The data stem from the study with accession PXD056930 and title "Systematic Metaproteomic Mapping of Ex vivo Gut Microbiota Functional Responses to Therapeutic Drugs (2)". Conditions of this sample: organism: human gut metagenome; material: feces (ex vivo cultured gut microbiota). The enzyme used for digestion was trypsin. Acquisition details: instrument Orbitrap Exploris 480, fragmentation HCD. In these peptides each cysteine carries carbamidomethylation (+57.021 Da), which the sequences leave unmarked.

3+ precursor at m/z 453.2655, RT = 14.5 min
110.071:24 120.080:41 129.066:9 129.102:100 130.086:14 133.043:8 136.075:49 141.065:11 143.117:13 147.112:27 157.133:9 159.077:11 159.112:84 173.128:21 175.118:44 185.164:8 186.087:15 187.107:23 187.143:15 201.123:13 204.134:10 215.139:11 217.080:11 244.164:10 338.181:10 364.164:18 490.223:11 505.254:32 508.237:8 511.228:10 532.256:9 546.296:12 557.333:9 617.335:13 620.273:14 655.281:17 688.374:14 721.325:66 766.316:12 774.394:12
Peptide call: KSEVILAAGGEKR (90%)
Molecular formula: C58H104N18O19
Theoretical neutral mass: 1356.7725 Da
Precursor error: +1.6 ppm
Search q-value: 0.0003
Order taken from the database: K1-I5, G9-K12
Marked peaks:
175.118 → y1+
546.296 → y5+
557.333 → b5+
617.335 → y6+
688.374 → y7+